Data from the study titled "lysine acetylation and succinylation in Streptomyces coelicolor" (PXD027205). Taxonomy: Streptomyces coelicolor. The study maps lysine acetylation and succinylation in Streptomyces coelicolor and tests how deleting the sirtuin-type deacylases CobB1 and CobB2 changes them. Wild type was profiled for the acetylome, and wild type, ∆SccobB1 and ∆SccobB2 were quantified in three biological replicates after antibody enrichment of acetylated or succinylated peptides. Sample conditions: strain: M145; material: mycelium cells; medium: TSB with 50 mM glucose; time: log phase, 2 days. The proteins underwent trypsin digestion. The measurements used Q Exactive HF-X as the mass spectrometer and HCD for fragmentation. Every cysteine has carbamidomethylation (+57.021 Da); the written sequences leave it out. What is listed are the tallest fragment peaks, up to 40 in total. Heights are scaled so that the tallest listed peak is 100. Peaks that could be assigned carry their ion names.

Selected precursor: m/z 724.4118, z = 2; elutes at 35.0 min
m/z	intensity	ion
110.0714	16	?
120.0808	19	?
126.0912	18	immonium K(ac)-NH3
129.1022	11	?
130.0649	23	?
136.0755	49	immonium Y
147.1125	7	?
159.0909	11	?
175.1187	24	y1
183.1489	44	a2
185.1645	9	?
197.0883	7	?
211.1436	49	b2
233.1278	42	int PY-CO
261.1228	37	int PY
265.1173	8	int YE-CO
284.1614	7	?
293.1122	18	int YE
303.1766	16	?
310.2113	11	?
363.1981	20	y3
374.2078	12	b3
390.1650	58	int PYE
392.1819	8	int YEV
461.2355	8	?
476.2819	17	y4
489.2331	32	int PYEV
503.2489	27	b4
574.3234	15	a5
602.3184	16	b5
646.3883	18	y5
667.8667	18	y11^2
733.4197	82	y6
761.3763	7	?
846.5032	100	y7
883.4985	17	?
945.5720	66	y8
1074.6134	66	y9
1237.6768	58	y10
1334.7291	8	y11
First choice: LPYEVLSK[Acetyl]ISTR 0.99
Elemental formula: C66H110N16O20; Explained intensity: 84%; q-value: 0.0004; From protein: GMP synthase [glutamine-hydrolyzing] (guaA, Q9L0H2); Position in protein: 489-500; Measured neutral mass: 1446.809 Da; Order not shown by the fragments: S10-T11